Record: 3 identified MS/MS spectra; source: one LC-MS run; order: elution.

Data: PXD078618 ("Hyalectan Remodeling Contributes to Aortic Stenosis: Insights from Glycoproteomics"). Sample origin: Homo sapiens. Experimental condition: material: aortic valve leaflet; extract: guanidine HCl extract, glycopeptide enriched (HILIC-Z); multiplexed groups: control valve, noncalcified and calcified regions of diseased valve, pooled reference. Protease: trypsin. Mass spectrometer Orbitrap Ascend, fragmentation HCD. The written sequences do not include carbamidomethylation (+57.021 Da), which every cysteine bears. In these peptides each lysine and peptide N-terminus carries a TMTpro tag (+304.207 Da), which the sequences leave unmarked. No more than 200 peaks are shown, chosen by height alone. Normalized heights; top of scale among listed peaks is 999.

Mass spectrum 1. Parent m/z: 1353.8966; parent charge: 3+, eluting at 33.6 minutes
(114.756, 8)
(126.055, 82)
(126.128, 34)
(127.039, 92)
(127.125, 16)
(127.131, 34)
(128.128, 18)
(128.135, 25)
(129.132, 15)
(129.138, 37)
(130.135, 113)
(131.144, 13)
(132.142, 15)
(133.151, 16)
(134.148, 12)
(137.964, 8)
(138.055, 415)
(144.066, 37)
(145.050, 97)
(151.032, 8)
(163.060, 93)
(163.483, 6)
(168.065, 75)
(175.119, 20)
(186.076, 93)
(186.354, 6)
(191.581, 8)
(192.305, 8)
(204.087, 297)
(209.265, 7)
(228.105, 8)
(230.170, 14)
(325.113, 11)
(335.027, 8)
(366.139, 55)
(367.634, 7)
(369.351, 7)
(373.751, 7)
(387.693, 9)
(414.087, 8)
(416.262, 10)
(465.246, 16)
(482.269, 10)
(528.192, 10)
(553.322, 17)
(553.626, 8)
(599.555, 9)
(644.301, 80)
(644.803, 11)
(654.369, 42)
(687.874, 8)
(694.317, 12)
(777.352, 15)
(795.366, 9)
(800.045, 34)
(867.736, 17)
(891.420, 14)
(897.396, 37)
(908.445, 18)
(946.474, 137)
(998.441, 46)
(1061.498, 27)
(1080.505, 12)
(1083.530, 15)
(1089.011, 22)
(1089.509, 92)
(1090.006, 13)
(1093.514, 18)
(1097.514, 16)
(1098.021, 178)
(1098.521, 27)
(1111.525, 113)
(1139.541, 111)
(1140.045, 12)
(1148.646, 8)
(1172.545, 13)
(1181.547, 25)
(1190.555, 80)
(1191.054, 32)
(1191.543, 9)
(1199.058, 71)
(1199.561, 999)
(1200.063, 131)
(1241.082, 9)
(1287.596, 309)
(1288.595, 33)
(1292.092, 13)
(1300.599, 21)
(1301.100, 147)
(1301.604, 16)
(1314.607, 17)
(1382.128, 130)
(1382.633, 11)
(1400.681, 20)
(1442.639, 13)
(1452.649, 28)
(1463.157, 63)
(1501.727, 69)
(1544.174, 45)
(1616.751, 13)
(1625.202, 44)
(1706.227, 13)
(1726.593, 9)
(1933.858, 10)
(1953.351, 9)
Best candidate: CN[Glycan:HexNAc2Hex9]DTIPEDYETHQLR
Est. probability: 90%
Lower-ranked matches: none close
Elemental formula: C156[13C]7H260N26[15N]2O88S; Share of listed intensity explained: 74%; Organism: Homo sapiens; Order not fixed by the main ion series: Y9-E10, Q13-L14
Peak labels:
175.119 y1
416.262 y3
553.322 y4
654.369 y5
946.474 y7
1061.498 y8
1190.555 y9
1287.596 y10
644.301 y10^2
1400.681 y11
1501.727 y12
1616.751 y13
465.246 b1
694.317 b3
908.445 b5
777.352 b4-H2O
891.420 b5-NH3
138.055 ox HexNAc fragment
144.066 ox HexNAc fragment
168.065 ox HexNAc-2H2O
186.076 ox HexNAc-H2O
204.087 ox HexNAc
366.139 ox HexHexNAc
528.192 ox Hex2HexNAc
800.045 Y1^3
867.736 Y2^3
1098.021 Y0^2
1199.561 Y1^2
1301.100 Y2^2
1382.128 Y3^2
1463.157 Y4^2
1544.174 Y5^2
126.128 tag reporter
127.125 tag reporter
127.131 tag reporter
128.128 tag reporter
128.135 tag reporter
129.132 tag reporter
129.138 tag reporter
130.135 tag reporter
131.144 tag reporter
132.142 tag reporter
133.151 tag reporter
134.148 tag reporter
644.803 y10^2 isotope
1098.521 Y0^2 isotope
1200.063 Y1^2 isotope
1288.595 y10 isotope
1301.604 Y2^2 isotope
1382.633 Y3^2 isotope

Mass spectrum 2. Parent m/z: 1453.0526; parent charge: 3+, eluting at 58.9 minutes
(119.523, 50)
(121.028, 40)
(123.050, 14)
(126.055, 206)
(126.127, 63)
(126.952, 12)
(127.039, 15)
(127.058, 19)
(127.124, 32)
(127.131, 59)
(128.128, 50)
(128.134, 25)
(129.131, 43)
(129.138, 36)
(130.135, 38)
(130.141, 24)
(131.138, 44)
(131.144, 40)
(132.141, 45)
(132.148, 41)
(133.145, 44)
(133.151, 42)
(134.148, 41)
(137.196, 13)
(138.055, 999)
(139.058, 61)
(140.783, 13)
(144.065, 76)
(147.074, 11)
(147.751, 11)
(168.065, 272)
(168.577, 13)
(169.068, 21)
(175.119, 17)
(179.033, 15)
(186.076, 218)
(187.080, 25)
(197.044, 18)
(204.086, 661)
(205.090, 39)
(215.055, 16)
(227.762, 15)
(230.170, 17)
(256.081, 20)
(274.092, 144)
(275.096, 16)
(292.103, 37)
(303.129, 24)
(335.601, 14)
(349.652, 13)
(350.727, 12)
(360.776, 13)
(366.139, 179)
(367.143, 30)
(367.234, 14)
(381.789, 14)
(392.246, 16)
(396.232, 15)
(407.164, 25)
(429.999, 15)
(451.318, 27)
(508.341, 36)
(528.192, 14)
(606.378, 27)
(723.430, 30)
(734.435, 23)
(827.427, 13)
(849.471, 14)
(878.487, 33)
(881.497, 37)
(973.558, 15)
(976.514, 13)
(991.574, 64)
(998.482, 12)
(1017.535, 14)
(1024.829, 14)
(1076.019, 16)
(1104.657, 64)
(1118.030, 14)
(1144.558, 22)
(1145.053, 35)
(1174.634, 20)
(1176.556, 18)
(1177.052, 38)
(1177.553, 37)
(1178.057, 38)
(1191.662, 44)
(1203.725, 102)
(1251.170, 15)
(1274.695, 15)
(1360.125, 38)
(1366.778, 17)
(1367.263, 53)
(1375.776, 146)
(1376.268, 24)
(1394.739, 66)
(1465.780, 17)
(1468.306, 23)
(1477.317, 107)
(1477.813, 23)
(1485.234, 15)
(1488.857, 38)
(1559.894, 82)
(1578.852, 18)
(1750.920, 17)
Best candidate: SLTQGSLIVGDLAPVNGTSQGK carrying about 1607 Da of N-glycan of unsettled composition
Est. probability: 90%
Lower-ranked matches: none close
Peak labels:
451.318 y1
508.341 y2
723.430 y4
881.497 y6
1191.662 y9
392.246 b1
606.378 b3
734.435 b4
878.487 b6
991.574 b7
1104.657 b8
1203.725 b9
1375.776 b11
1488.857 b12
1559.894 b13
1174.634 y9-NH3
973.558 b7-H2O
138.055 ox HexNAc fragment
144.065 ox HexNAc fragment
168.065 ox HexNAc-2H2O
186.076 ox HexNAc-H2O
204.086 ox HexNAc
366.139 ox HexHexNAc
528.192 ox Hex2HexNAc
1477.317 Y1^2
1578.852 Y2^2
126.127 tag reporter
127.124 tag reporter
127.131 tag reporter
128.128 tag reporter
128.134 tag reporter
129.131 tag reporter
129.138 tag reporter
130.135 tag reporter
130.141 tag reporter
131.138 tag reporter
131.144 tag reporter
132.141 tag reporter
132.148 tag reporter
133.145 tag reporter
133.151 tag reporter
134.148 tag reporter
139.058 ox HexNAc fragment isotope
169.068 ox HexNAc-2H2O isotope
187.080 ox HexNAc-H2O isotope
205.090 ox HexNAc isotope
367.143 ox HexHexNAc isotope
1477.813 Y1^2 isotope

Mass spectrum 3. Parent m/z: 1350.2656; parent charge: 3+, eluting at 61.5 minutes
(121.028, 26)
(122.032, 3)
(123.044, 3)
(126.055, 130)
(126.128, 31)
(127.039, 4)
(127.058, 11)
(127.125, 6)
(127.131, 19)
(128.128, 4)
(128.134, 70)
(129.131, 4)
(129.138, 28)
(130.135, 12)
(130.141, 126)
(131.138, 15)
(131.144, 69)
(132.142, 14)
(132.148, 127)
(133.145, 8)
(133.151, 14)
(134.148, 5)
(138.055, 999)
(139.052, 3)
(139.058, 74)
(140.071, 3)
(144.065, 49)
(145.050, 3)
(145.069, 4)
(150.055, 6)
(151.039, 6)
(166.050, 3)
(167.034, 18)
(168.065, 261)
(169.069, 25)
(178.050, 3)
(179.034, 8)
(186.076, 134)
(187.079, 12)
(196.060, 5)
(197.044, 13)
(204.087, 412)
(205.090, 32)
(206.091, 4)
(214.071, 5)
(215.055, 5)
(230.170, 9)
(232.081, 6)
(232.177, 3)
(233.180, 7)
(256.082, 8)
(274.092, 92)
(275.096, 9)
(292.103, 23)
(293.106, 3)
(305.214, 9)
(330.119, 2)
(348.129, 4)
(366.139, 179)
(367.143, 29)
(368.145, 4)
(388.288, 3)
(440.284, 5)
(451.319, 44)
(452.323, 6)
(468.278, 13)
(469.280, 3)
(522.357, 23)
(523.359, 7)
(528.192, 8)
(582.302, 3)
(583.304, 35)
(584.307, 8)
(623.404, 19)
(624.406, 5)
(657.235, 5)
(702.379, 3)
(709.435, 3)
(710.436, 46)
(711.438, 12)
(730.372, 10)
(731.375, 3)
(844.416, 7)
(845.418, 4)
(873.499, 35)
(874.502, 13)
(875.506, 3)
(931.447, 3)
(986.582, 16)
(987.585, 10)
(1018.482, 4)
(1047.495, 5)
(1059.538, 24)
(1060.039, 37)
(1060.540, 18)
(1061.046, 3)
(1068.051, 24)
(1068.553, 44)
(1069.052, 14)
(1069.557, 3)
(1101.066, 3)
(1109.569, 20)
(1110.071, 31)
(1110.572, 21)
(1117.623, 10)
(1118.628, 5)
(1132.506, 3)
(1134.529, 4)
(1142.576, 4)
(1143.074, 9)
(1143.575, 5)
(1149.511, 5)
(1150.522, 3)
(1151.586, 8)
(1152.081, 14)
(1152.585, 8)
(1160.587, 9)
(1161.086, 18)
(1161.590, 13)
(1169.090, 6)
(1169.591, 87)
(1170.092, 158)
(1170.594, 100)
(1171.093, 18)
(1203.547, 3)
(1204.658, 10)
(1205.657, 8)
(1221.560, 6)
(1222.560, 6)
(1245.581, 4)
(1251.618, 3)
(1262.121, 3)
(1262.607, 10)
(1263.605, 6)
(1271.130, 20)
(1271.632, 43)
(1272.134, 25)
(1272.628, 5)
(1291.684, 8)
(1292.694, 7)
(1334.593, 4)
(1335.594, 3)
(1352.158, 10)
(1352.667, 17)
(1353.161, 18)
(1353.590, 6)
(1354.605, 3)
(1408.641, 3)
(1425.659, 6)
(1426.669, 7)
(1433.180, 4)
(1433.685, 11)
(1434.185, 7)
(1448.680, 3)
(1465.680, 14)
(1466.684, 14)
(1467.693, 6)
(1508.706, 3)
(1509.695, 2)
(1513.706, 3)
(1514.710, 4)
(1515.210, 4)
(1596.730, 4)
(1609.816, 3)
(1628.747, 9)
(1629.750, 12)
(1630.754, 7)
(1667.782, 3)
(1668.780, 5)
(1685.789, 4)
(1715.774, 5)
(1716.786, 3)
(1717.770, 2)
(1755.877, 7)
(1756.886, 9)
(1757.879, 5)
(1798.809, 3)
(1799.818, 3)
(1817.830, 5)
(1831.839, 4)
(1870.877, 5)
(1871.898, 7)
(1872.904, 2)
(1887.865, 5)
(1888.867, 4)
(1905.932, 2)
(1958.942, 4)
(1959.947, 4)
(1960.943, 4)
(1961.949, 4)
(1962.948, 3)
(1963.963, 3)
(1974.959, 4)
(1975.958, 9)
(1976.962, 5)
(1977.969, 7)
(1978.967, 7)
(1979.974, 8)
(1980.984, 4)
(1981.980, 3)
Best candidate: YDFN[Glycan:HexNAc4Hex5NeuAc1]SSMLYSTAK
Est. probability: 90%
Lower-ranked matches: none close
Elemental formula: C157[13C]14H268N22[15N]4O82S; Share of listed intensity explained: 80%; Organism: Homo sapiens; Order not fixed by the main ion series: N4-S6
Peak labels:
451.319 y1
522.357 y2
623.404 y3
710.436 y4
873.499 y5
986.582 y6
1117.623 y7
468.278 b1
583.304 b2
730.372 b3
1262.607 b8
138.055 ox HexNAc fragment
144.065 ox HexNAc fragment
168.065 ox HexNAc-2H2O
186.076 ox HexNAc-H2O
204.087 ox HexNAc
274.092 ox NeuAc-H2O
292.103 ox NeuAc
366.139 ox HexHexNAc
1068.051 Y0^2
1169.591 Y1^2
1271.130 Y2^2
1352.158 Y3^2
305.214 whole tag
126.128 tag reporter
127.125 tag reporter
127.131 tag reporter
128.128 tag reporter
128.134 tag reporter
129.131 tag reporter
129.138 tag reporter
130.135 tag reporter
130.141 tag reporter
131.138 tag reporter
131.144 tag reporter
132.142 tag reporter
132.148 tag reporter
133.145 tag reporter
133.151 tag reporter
134.148 tag reporter
139.058 ox HexNAc fragment isotope
145.069 ox HexNAc fragment isotope
169.069 ox HexNAc-2H2O isotope
187.079 ox HexNAc-H2O isotope
205.090 ox HexNAc isotope
206.091 ox HexNAc 2nd isotope
275.096 ox NeuAc-H2O isotope
293.106 ox NeuAc isotope
367.143 ox HexHexNAc isotope
368.145 ox HexHexNAc 2nd isotope
452.323 y1 isotope
469.280 b1 isotope
523.359 y2 isotope
584.307 b2 isotope
624.406 y3 isotope
711.438 y4 isotope
731.375 b3 isotope
874.502 y5 isotope
875.506 y5 2nd isotope
987.585 y6 isotope
1068.553 Y0^2 isotope
1069.052 Y0^2 2nd isotope
1069.557 Y0^2 3rd isotope
1118.628 y7 isotope
1170.092 Y1^2 isotope
1170.594 Y1^2 2nd isotope
1171.093 Y1^2 3rd isotope
1263.605 b8 isotope
1271.632 Y2^2 isotope
1272.134 Y2^2 2nd isotope
1272.628 Y2^2 3rd isotope
1352.667 Y3^2 isotope
1353.161 Y3^2 2nd isotope